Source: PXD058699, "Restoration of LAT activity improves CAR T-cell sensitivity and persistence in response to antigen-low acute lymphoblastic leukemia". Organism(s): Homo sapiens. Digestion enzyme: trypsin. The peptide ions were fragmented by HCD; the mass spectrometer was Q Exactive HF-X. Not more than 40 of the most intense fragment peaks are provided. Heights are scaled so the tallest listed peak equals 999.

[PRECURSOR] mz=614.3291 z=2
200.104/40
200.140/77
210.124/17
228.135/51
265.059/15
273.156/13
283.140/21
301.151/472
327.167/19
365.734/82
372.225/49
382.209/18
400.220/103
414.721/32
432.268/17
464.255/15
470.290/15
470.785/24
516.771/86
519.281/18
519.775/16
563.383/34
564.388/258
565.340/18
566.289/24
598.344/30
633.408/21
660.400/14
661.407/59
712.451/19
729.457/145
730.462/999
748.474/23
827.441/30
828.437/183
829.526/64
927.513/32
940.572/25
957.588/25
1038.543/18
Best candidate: TAQVPS[Phospho]PPR[Label:13C(6)]GK[Label:2H(4)]
Confidence: confident
Other contenders: none
Molecular formula: C43[13C]6H81[2H]4N16O18P
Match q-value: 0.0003
Protein's organism: Homo sapiens
Residues whose order the peaks leave open: T1-Q3, P5-S6, P7-K11
Peak annotations: 564.388 is y_5, 828.437 is y_7, 414.721 is y_7++, 927.513 is y_8, 464.255 is y_8++, 301.151 is b_3, 400.220 is b_4, 633.408 is y_6-H3PO4, 730.462 is y_7-H3PO4, 365.734 is y_7-H3PO4++, 829.526 is y_8-H3PO4, 957.588 is y_9-H3PO4, 1038.543 is y_9-NH3, 519.281 is y_9-H2O++, 519.775 is y_9-NH3++, 283.140 is b_3-H2O, 382.209 is b_4-H2O, 566.289 is b_6-H3PO4, 273.156 is a_3, 372.225 is a_4, 565.340 is precursor-H3PO4++, 200.104 is int. AQ, 200.140 is int. QV-CO, 228.135 is int. QV, 265.059 is int. PS[Phospho]